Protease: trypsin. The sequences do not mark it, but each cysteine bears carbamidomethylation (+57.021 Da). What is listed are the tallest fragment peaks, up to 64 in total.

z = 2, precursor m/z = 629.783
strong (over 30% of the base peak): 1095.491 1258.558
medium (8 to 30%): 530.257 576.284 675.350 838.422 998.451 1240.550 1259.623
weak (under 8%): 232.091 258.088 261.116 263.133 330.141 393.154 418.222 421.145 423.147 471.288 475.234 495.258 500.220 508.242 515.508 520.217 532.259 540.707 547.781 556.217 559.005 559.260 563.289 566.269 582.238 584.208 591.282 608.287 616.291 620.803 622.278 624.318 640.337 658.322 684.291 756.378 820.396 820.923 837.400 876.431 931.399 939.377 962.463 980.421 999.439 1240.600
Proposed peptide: YPCYVTGWGR (0.99)
Modifications: only the fixed ones
Theoretical neutral mass: 1257.5601 Da
Bond coverage: 7 of 9
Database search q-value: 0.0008
Neutral mass: 1257.551 Da
Order not shown by the fragments: W8-R10
Assigned peaks:
mz,ion
1258.558,precursor
1095.491,y9
576.284,y5
675.350,y6
838.422,y7
998.451,y8
421.145,b3
520.217,int(PCYV)
475.234,y4
584.208,b4
980.421,y8-H2O
418.222,y3
393.154,a3
559.260,y5-NH3
658.322,y6-NH3
556.217,a4
820.396,y7-H2O